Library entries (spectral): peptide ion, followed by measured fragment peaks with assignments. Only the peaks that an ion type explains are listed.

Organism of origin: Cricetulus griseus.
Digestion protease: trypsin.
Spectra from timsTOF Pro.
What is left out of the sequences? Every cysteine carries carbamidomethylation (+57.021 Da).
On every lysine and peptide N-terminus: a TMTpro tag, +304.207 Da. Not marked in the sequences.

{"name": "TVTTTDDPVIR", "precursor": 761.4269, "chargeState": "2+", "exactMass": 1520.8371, "mzs": [112.087, 175.119, 406.265, 484.326, 599.347, 606.377, 923.503, 1038.534, 1521.846], "intensities": [12, 115, 31, 251, 35, 14, 28, 111, 999], "annotation": ["imm. R-NH3", "y1", "b1", "y4", "y5", "b3", "b6", "b7", "precursor"]}
Est. probability: 0.99

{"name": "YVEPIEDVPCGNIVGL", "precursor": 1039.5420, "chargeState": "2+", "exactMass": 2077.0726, "mzs": [429.157, 455.217, 468.281, 542.242, 567.350, 641.306, 696.386, 732.366, 793.442, 829.424, 906.522, 928.492, 1035.576, 1150.601, 1249.666, 1772.895, 1790.895], "intensities": [293, 58, 84, 372, 80, 241, 233, 43, 35, 705, 147, 35, 44, 374, 835, 76, 999], "annotation": ["int PCGN", "int PIED", "b1", "int PCGNI", "b2", "int PCGNIV", "b3", "y7", "b4", "y8", "b5", "y9", "b6", "b7", "b8", "b13-H2O", "b13"]}
Est. probability: 0.99